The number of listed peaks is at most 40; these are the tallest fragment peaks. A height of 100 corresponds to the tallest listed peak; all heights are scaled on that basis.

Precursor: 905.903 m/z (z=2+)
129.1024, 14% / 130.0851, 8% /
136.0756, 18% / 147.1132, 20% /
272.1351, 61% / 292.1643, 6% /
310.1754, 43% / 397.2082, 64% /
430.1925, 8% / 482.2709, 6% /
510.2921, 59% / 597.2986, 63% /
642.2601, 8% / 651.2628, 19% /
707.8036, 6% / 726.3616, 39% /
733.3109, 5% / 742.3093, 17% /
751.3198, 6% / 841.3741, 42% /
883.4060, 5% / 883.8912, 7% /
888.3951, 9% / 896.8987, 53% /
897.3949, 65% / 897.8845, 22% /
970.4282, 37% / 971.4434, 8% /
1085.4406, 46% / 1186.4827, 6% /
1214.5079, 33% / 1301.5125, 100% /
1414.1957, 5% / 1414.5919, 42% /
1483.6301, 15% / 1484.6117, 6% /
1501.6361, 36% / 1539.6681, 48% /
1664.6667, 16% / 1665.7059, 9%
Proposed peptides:
- RDPLDEDEDTDISYK (0.99)
Mods: none; Molecular formula: C75H115N19O33; Calculated monoisotopic mass: 1809.7905 Da; Matched intensity: 89%; Cleavages seen: 10 of 14; Neutral mass: 1809.791 Da; Residues whose order the peaks leave open: R1-D2, P3-L4, E6-D7, E8-D9
Assigned peaks: 129.1024 y1-H2O; 130.0851 y1-NH3; 136.0756 imm Y; 147.1132 y1; 272.1351 b2; 292.1643 y2-H2O; 310.1754 y2; 397.2082 y3; 482.2709 b4; 510.2921 y4; 597.2986 b5; 642.2601 b11-H2O²⁺; 651.2628 b11²⁺; 707.8036 b12²⁺; 726.3616 y6; 742.3093 b13-H2O²⁺; 751.3198 b13²⁺; 841.3741 b7; 896.8987 precursor-H2O²⁺; 897.3949 precursor-NH3²⁺; 1085.4406 b9; 1186.4827 b10; 1214.5079 y10; 1301.5125 b11; 1414.5919 b12; 1483.6301 b13-H2O; 1484.6117 b13-NH3; 1501.6361 b13; 1539.6681 y13; 1664.6667 b14

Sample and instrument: Sample details: run type: standard. Which fragmentation method? HCD. The peptides are synthetic standards.